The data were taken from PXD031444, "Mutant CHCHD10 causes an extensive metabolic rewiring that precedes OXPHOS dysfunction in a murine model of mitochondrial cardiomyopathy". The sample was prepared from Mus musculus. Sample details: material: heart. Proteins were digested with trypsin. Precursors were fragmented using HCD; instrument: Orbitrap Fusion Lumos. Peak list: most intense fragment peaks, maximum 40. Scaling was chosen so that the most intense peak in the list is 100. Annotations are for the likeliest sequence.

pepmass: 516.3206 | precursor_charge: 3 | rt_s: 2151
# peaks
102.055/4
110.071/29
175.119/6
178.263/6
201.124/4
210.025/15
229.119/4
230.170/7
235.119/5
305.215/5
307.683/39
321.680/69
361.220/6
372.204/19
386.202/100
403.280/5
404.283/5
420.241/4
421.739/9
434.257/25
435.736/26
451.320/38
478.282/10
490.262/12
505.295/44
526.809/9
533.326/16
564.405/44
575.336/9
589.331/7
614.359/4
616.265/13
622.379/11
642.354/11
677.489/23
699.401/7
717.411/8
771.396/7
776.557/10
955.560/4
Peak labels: {"immonium E": 102.055, "immonium H": 110.071, "int. EV-CO": 201.124, "int. EV": 229.119, "tag ion": 305.215, "b3²⁺": 321.680, "b4²⁺": 386.202, "b1": 434.257, "b5²⁺": 435.736, "y1": 451.320, "b2": 505.295, "y2": 564.405, "a3": 614.359, "b3": 642.354, "y3": 677.489, "b4": 771.396, "y4": 776.557}
Candidates, best first:
  (tmtpro)-EAHEVILK(tmtpro), probability 0.99
Calculated mass: 1545.9376 Da
Error: +1.5 ppm
Intensity explained: 66%
Bond coverage: 7 of 7
Measured neutral mass: 1545.940 Da